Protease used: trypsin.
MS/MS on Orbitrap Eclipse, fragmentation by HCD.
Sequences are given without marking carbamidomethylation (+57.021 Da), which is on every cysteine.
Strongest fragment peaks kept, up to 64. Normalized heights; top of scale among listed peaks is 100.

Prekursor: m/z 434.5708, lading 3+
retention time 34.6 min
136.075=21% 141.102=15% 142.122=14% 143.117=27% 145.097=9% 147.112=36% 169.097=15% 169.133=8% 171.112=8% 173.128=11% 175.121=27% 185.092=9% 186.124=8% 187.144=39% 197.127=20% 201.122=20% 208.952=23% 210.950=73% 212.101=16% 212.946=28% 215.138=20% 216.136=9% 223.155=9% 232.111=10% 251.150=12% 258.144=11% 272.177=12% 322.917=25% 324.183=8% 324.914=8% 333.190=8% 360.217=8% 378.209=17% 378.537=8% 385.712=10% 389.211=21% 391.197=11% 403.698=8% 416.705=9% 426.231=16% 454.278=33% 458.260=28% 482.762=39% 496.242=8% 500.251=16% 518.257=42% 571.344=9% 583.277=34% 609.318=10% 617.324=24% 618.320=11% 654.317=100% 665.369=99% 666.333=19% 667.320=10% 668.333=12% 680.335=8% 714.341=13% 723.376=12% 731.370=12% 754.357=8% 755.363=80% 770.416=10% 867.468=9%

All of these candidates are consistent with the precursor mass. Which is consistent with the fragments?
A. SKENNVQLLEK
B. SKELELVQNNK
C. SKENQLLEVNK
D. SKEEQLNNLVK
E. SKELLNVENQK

Chosen: E (SKELLNVENQK). Count the b and y ions that match: 2 for A, 3 for B, 3 for C, 2 for D and 8 for E.

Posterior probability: 99%
Annotated peaks: 147.11 (y1) | 389.21 (y3) | 518.26 (y4) | 617.32 (y5) | 731.37 (y6) | 216.14 (b2) | 458.26 (b4) | 571.34 (b5) | 258.14 (y2-NH3) | 500.25 (y4-H2O) | 714.34 (y6-NH3)